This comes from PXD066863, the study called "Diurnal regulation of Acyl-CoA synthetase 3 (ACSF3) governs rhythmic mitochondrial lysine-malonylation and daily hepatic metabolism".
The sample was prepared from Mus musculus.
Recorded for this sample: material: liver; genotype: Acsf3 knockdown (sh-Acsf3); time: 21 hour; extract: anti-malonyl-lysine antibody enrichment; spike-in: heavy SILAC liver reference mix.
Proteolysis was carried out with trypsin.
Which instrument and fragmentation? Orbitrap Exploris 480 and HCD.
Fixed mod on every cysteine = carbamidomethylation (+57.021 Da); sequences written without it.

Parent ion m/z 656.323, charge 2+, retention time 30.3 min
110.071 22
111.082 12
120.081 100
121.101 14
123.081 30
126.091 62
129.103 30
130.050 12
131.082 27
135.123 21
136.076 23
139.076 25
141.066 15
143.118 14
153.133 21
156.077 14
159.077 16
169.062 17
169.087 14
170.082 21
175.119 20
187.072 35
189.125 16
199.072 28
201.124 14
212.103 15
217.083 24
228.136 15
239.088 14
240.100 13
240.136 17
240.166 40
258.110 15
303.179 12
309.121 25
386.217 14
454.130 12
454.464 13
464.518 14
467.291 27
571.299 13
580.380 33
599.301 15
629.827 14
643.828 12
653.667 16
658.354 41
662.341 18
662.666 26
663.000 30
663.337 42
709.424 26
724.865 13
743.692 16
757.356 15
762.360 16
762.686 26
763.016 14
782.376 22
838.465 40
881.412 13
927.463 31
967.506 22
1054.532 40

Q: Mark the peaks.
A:
- y1, 153.133
- y2, 240.166
- y4, 467.291
- y5, 580.380
- y6, 709.424
- y7, 838.465
- y8, 967.506
- y9, 1054.532
- b2, 187.072
- b3, 258.110
- y1-H2O, 135.123
- b2-H2O, 169.062
- b3-H2O, 240.100
- a2, 159.077

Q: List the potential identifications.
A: EGASEEEINLSK(+6)
Conf.: 99%

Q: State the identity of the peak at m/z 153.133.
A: The signal at m/z 153.133 is annotated y1: the last residue (K), charge 1+.

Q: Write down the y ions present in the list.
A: y1, y2, y4, y5, y6, y7, y8 and y9.

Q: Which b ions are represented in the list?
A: b2 and b3.